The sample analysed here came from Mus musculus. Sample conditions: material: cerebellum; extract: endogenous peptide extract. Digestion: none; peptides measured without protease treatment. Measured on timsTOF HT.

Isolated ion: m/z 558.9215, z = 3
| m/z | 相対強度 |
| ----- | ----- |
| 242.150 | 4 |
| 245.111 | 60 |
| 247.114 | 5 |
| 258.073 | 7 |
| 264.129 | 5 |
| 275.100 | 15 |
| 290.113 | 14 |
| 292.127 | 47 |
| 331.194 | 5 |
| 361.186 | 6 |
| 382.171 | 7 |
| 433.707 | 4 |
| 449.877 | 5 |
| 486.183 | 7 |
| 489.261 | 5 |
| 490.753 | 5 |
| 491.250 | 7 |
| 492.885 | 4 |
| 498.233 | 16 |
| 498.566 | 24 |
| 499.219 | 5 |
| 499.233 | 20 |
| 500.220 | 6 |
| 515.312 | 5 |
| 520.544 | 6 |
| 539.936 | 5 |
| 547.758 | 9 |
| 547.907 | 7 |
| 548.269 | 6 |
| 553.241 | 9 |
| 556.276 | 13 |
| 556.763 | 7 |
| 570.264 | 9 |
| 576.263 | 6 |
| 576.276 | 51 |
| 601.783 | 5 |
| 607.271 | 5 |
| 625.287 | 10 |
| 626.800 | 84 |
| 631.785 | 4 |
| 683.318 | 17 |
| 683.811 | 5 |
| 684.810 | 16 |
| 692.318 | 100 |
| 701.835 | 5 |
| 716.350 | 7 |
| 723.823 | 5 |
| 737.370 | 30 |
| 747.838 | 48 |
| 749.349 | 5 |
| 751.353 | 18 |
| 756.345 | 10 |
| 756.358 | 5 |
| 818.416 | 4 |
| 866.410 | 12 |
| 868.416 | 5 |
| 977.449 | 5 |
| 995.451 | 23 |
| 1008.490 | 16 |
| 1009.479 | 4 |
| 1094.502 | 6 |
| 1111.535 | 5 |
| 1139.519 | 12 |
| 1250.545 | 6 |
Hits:
1. YQMTGVEEGARAHPE (confidence 0.99)
Source protein: Disintegrin and metalloproteinase domain-containing protein 10 (Adam10, O35598)
Protein positions: 185-199
Peak assignments:
245.11 → y2
275.10 → b2-NH3
292.13 → b2
382.17 → y3
433.71 → y8^2+
498.23 → y9^2+
547.76 → y10^2+
553.24 → p-NH3^3+
576.28 → y11^2+
626.80 → y12^2+
683.32 → y13-H2O^2+
683.81 → y13-NH3^2+
692.32 → y13^2+
737.37 → y7
747.84 → y14-NH3^2+
756.35 → y14^2+
866.41 → y8
977.45 → y9-H2O
995.45 → y9
1094.50 → y10